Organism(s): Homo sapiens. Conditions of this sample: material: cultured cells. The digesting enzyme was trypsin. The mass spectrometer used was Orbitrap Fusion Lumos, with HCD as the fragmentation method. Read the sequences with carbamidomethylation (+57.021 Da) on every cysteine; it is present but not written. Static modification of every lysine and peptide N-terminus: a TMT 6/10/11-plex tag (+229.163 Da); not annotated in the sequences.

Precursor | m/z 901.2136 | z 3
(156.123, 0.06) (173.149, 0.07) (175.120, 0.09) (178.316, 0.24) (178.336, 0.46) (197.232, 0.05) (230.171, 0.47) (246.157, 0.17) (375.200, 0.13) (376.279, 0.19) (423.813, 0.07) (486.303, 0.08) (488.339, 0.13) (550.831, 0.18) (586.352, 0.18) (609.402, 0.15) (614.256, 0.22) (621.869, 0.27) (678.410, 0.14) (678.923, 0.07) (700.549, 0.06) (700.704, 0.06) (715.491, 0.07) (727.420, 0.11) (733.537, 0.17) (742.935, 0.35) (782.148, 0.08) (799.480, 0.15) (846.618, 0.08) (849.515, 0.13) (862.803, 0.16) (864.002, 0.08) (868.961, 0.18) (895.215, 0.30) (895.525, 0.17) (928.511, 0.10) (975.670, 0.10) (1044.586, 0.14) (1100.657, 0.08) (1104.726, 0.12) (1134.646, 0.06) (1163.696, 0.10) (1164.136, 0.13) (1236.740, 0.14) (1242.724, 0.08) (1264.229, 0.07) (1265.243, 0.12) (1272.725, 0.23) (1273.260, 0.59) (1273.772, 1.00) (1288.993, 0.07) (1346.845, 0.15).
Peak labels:
376.28  y(1) +K
733.54  y(2) +K
846.62  y(3) +L
423.81  y(3)++
975.67  y(4) +E
488.34  y(4)++
1104.73  y(5) +E
609.40  y(6)++ +L
1346.85  y(7) +E
782.15  y(14)+++
715.49  b(2) +QK
486.30  b(4)++ +QQ
1100.66  b(5) +E
550.83  b(5)++
586.35  b(6)++ +A
1242.72  b(7) +A
621.87  b(7)++
678.41  b(8)++ +L
742.94  b(9)++ +E
799.48  b(10)++ +L
864.00  b(11)++ +E
928.51  b(12)++ +E
1163.70  b(14)++ +LK
895.22  precursor-H2O+++
230.17  tag ion
Proposed sequence: QKQQEAALELEELKK, 0.99
Chemical formula: C109[13C]16H213N25[15N]4O35 | Theoretical neutral mass: 2700.6197 Da | Bonds covered: 13 of 14 | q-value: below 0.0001 | Measured neutral mass: 2700.619 Da | Order taken from the database: none